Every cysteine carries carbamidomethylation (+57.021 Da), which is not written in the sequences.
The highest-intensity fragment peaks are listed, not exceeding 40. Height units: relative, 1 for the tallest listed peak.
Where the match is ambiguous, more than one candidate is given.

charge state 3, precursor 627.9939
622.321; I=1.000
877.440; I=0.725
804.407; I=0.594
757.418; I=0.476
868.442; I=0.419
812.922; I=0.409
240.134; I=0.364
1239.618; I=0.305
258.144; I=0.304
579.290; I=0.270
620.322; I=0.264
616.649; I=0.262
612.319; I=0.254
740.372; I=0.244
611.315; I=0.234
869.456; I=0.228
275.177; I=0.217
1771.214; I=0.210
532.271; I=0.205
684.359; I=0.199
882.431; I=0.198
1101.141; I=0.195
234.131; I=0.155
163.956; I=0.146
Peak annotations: y4 (532.271); y6 +PK (757.418); y10 (1239.618); y10(2+) (620.322); y11(2+) +K (684.359); y13(2+) +EQ (812.922); y14(2+) +E (877.440); b2 +KE (258.144); b7 (868.442); b13(2+) (804.407); y10-18(2+) (611.315); b2-18 (240.134); precursor-17(3+) (622.321)
Candidate sequences:
1. KEEQKPQEQPKQEQK	99%
Modified residues: none; Elemental formula: C79H132N24O29; Theoretical neutral mass: 1880.9592 Da; Precursor mass error: +0.4 ppm; Matched intensity: 70%; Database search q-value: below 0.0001; Source protein: Cytochrome c552 (cycB1, O66981); Protein positions: 45-59; Organism: Aquifex aeolicus; Neutral mass: 1880.960 Da; Order not shown by the fragments: E3-Q4, P6-Q7, E8-Q9, P10-K11, Q12-E13, Q14-K15

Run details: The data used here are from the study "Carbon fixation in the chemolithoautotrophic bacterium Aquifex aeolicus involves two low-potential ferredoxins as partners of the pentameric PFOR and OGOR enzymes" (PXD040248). organism=Aquifex aeolicus. Experimental condition: strain: VF5; material: cells; medium: SME mineral medium with H2/CO2 and thiosulfate; time: late exponential phase; extract: soluble fraction. Protein cleavage by trypsin. The instrument in this experiment was Q Exactive; ions were fragmented by HCD.